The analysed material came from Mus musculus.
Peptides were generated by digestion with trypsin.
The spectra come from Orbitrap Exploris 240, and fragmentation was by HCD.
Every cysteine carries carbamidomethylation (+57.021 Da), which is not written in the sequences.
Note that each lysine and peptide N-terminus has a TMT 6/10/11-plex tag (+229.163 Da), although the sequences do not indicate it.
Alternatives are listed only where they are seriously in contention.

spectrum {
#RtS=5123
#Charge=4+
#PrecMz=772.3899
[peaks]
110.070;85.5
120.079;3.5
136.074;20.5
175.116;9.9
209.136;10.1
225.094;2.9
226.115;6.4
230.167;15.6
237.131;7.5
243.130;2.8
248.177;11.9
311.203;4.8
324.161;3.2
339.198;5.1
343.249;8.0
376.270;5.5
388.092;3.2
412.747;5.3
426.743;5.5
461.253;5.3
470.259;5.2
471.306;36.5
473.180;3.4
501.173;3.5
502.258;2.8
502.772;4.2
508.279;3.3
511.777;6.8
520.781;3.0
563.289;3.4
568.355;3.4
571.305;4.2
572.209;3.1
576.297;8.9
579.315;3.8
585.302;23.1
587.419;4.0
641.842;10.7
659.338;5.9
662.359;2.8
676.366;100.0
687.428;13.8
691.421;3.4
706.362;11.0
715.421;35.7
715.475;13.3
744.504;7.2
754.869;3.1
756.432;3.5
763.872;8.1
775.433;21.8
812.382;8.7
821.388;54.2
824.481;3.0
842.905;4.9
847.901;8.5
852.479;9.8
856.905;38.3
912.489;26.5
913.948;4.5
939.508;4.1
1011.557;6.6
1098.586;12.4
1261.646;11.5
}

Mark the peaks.
| m/z | ion |
|---|---|
| 110.070 | immonium H |
| 120.079 | immonium F |
| 136.074 | immonium Y |
| 175.116 | y1 |
| 209.136 | internal VH-CO |
| 225.094 | internal HS |
| 226.115 | internal QP |
| 230.167 | whole tag |
| 237.131 | internal VH |
| 243.130 | internal EL |
| 324.161 | internal SVH |
| 339.198 | internal PAGL |
| 343.249 | b1 |
| 426.743 | b5^2+ |
| 461.253 | b6-H2O^2+ |
| 470.259 | b6^2+ |
| 471.306 | b2 |
| 473.180 | internal LEDD |
| 502.258 | internal PAGLY |
| 508.279 | y4 |
| 511.777 | b7-H2O^2+ |
| 520.781 | b7^2+ |
| 568.355 | b3 |
| 576.297 | b8-H2O^2+ |
| 579.315 | y5 |
| 585.302 | b8^2+ |
| 641.842 | b9^2+ |
| 659.338 | y6-NH3 |
| 676.366 | y6 |
| 687.428 | a4 |
| 706.362 | b10^2+ |
| 715.421 | b4 |
| 754.869 | b11-H2O^2+ |
| 763.872 | b11^2+ |
| 775.433 | y7 |
| 812.382 | b12-H2O^2+ |
| 821.388 | b12^2+ |
| 824.481 | a5 |
| 847.901 | b13-H2O^2+ |
| 852.479 | b5 |
| 856.905 | b13^2+ |
| 912.489 | y8 |
| 939.508 | b6 |
| 1011.557 | y9 |
| 1098.586 | y10 |
| 1261.646 | y11 |

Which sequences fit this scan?
LQPFHSTELEDDAIYSVHVPAGLYR
Est. probability: 99%
Not ruled out: none close